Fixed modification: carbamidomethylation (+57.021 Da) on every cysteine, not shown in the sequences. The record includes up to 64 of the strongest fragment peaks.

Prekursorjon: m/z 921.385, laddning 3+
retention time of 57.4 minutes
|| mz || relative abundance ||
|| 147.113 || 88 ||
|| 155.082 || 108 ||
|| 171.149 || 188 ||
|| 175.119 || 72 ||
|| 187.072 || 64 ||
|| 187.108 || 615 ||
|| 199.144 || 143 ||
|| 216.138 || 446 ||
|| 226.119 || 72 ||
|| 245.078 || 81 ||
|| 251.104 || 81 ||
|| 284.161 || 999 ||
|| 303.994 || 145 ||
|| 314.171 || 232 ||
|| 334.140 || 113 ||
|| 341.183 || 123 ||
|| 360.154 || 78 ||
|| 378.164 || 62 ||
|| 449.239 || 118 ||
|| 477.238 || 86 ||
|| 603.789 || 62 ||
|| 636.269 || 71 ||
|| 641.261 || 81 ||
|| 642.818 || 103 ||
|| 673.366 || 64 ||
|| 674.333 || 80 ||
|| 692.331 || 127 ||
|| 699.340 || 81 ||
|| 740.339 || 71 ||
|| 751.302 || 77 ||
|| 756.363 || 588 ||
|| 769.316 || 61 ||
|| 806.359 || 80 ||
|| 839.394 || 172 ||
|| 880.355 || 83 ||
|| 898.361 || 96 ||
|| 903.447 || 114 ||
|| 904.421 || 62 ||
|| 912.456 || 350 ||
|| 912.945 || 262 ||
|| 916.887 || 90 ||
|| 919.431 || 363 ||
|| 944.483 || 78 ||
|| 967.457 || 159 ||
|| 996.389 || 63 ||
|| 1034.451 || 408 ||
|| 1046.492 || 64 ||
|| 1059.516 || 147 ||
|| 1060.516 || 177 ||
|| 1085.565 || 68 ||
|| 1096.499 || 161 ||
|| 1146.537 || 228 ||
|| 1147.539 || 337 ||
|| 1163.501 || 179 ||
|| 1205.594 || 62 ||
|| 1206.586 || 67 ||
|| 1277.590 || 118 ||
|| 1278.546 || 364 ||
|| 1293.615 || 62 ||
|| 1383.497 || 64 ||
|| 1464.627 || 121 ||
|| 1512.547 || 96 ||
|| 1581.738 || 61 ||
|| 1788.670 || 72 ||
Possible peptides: {"VVDYSQFQESDDADEDYGRDSGPPA": "near certain, 99%"}
PTMs: none; Formula: C116H164N30O49; Explained intensity: 55%; Bond coverage: 16 of 24; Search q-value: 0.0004; Protein match: Nuclear ubiquitous casein and cyclin-dependent kinase substrate 1 (NUCKS1, Q29S11); Location: 10-34; Organism: Bos taurus; Order not fixed by the main ion series: S5-Q6, S10-A13, R19-S21, P24-A25
Peak identities: int(GP) at 155.082 | a(2) at 171.149 | int(DA) at 187.072 | y(2) at 187.108 | b(2) at 199.144 | int(DE) at 245.078 | int(YS) at 251.104 | y(3) at 284.161 | b(3) at 314.171 | y(4) at 341.183 | int(VDY) at 378.164 | a(4) at 449.239 | b(4) at 477.238 | b(6) at 692.331 | y(7) at 699.340 | y(8) at 756.363 | b(7) at 839.394 | y(17)²⁺ at 898.361 | y(9) at 919.431 | b(8) at 967.457 | y(10) at 1034.451 | b(9) at 1096.499 | y(11) at 1163.501 | y(12) at 1278.546

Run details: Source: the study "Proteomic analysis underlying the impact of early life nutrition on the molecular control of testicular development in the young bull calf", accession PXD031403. The biological source of the sample is Bos taurus. Sample conditions: material: testes parenchyma. The protease here was trypsin. The mass spectrometer used was Q Exactive, with HCD as the fragmentation method.